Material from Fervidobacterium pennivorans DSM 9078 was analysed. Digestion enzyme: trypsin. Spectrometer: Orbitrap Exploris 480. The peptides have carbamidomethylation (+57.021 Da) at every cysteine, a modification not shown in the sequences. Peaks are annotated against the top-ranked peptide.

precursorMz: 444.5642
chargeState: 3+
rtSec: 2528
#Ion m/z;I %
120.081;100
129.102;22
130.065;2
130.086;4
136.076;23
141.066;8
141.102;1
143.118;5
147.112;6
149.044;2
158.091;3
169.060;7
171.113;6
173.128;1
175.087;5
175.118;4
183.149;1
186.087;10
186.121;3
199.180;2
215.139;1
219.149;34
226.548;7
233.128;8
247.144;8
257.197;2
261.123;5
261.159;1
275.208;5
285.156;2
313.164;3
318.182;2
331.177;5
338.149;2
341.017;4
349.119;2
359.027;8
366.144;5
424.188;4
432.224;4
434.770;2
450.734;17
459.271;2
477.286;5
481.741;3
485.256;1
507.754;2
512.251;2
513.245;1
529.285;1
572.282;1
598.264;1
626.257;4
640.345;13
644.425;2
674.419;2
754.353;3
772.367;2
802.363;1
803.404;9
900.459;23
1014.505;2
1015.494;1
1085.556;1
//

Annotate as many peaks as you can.
120.08 = F immonium; 219.15 = a2; 900.46 = y6; 136.08 = Y immonium; 129.10 = y1-H2O; 450.73 = y6(2+); 640.35 = y4; 186.09 = int AN; 803.40 = y5; 233.13 = int PY-CO; 247.14 = b2; 171.11 = int VA; 147.11 = y1; 275.21 = y2; 331.18 = int W(ox)K; 143.12 = int VA-CO; 366.14 = int YW(ox); 477.29 = y3; 261.12 = int PY; 130.09 = y1-NH3; 424.19 = int PYY; 626.26 = int PYYW(ox); 432.22 = b4; 754.35 = int PYYW(ox)K; 158.09 = int AN-CO; 285.16 = int VAN; 1014.51 = y7; 318.18 = b3; 257.20 = y2-H2O; 507.75 = y7(2+); 338.15 = int YW(ox)-CO; 459.27 = y3-H2O; 512.25 = b5-NH3

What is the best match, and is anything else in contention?
FVANPYYW(ox)KK, probable, 90%

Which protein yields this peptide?
ABC-type dipeptide transport system, periplasmic component (Ferpe_1837, H9UEE5), residues 228 to 237.

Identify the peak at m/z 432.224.
The ion at m/z 432.224 is b4, corresponding to the first 4 residues (FVAN), charge 1+.

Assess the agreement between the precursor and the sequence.
Taking 444.5643 as the calculated m/z, the error equals -0.2 ppm.